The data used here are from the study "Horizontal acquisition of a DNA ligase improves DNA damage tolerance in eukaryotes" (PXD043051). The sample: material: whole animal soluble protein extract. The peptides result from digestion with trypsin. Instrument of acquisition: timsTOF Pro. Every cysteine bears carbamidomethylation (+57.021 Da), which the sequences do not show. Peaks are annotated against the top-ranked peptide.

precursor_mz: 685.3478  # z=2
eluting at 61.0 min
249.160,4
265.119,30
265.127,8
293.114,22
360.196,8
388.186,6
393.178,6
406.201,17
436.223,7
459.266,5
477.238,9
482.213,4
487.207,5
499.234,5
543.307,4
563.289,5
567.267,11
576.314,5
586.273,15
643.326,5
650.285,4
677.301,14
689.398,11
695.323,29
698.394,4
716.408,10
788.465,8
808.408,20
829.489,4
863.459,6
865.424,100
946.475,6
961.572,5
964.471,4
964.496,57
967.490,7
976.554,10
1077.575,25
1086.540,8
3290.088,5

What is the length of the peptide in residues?
It has 12 residues.

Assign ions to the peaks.
y4 at 436.223 | y5 +M at 567.267 | y6 +Q at 695.323 | y7 +L at 808.408 | y8 +G at 865.424 | y9 +V at 964.496 | y10 +I at 1077.575 | b2 +EY at 293.114 | b3 +I at 406.201 | y9-H2O at 946.475 | b3-H2O at 388.186 | a2 at 265.119

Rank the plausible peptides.
1. EYIVGLQMSMAK (prob. 99%)

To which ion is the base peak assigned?
m/z: 865.424 | Ion: y8 | Description: the last 8 residues (GLQMSMAK), charge 1+

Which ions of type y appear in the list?
y4, y5, y6, y7, y8, y9 and y10.

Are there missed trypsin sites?
Zero missed sites.